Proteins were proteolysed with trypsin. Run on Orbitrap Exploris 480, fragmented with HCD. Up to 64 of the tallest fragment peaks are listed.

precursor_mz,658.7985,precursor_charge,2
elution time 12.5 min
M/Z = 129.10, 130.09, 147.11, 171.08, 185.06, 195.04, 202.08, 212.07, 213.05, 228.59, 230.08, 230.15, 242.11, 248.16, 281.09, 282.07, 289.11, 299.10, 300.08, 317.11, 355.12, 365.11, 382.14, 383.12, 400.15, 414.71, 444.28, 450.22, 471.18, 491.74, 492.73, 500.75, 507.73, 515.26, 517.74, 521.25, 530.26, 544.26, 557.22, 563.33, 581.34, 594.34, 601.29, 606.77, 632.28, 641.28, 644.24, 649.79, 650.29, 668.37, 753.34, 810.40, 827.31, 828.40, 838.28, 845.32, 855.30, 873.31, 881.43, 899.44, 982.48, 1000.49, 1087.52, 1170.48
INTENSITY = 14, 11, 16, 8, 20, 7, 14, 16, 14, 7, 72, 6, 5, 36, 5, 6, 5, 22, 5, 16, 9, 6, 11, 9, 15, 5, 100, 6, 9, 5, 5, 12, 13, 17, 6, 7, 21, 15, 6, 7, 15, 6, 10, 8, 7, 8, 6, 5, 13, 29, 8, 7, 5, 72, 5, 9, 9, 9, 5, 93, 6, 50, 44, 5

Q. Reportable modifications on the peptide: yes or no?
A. Yes. Modification list: carbamidomethylation on C6.

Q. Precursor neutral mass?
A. The m/z less the proton mass (1.00728), all multiplied by 2, is 1315.582 Da.

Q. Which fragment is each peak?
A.
| m/z | ion |
|---|---|
| 147.11 | y1 |
| 248.16 | y2 |
| 444.28 | y4 |
| 581.34 | y5 |
| 668.37 | y6 |
| 828.40 | y7 |
| 414.71 | y7++ |
| 899.44 | y8 |
| 450.22 | y8++ |
| 1000.49 | y9 |
| 500.75 | y9++ |
| 1087.52 | y10 |
| 544.26 | y10++ |
| 601.29 | y11++ |
| 230.08 | b2 |
| 317.11 | b3 |
| 873.31 | b8 |
| 1170.48 | b11 |
| 129.10 | y1-H2O |
| 130.09 | y1-NH3 |
| 230.15 | y2-H2O |
| 563.33 | y5-H2O |
| 810.40 | y7-H2O |
| 881.43 | y8-H2O |
| 982.48 | y9-H2O |
| 491.74 | y9-H2O++ |
| 212.07 | b2-H2O |
| 213.05 | b2-NH3 |
| 299.10 | b3-H2O |
| 300.08 | b3-NH3 |
| 400.15 | b4-H2O |
| 471.18 | b5-H2O |
| 855.30 | b8-H2O |
| 202.08 | a2 |
| 289.11 | a3 |
| 845.32 | a8 |
| 650.29 | prec-NH3++ |

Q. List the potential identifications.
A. DNSTAC[+57.0215]SHPVTK
Reliability: very high, 99%
Could also be: n/a

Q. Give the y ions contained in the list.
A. y1, y2, y4, y5, y6, y7, y8, y9, y10 and y11.

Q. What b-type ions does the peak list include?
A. b2, b3, b8 and b11.

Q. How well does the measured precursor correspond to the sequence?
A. Compared with the calculated m/z (658.7986), the error amounts to -0.2 ppm.